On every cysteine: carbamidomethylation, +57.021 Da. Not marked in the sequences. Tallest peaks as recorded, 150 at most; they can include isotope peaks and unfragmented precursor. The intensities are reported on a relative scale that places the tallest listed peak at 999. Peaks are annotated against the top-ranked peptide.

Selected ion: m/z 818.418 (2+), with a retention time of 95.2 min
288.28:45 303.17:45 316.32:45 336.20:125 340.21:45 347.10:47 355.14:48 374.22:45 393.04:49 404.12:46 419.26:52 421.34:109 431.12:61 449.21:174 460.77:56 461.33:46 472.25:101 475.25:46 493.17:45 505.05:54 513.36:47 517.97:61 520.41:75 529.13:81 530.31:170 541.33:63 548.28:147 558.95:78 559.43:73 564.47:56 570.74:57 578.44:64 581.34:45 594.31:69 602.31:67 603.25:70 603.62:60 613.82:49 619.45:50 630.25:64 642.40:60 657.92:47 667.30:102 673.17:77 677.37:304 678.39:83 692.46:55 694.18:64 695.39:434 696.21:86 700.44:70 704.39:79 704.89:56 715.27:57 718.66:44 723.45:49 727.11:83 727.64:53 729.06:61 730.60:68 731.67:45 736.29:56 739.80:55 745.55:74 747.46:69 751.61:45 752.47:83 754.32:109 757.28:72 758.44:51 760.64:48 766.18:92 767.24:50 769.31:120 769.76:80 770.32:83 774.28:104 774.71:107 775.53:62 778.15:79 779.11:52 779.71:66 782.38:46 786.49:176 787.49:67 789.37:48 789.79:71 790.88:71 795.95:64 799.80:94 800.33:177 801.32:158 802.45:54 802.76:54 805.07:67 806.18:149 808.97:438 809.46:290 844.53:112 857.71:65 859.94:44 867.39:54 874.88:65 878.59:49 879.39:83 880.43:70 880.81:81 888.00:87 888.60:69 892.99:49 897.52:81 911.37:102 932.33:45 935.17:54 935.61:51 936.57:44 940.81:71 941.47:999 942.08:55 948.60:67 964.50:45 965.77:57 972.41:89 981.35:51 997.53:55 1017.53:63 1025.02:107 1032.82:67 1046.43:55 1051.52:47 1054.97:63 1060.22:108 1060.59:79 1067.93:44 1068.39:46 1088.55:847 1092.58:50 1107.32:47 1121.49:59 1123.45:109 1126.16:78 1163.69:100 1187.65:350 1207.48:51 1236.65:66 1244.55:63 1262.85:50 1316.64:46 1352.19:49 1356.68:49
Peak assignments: y3 303.17, y5 513.36, y6 642.40, y8 844.53, y9 941.47, y10 1088.55, y11 1187.65, b3 336.20, b4 449.21, b5 548.28, b6 695.39, b8 879.39, b10 1123.45, b5-H2O 530.31, b6-H2O 677.37, a4 421.34, a5 520.41, a6 667.30, precursor-H2O^2 808.97, b6-H2O M+1 678.39, b6 M+1 696.21
Possible peptides:
#1 TYAIVFPSDEPLAGR, 99%
Molecular formula: C75H114N18O23; Calculated mass: 1634.8304 Da; Matched intensity: 36%; Cleavages seen: 9 of 14; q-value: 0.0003; Species: Prymnesium parvum; Observed mass: 1634.821 Da

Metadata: Source species: Prymnesium parvum. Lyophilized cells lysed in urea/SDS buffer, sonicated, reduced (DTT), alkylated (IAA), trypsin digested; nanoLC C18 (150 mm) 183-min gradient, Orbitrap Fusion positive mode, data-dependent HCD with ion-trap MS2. Conditions of this sample: strain: 12B1; material: lyophilized cell pellet; extract: tryptic peptides (urea/SDS lysate). Proteins were cut into peptides with trypsin. Instrument = Orbitrap Fusion; fragmentation = CID. Fragment masses are of low resolution, good to about 0.5 m/z.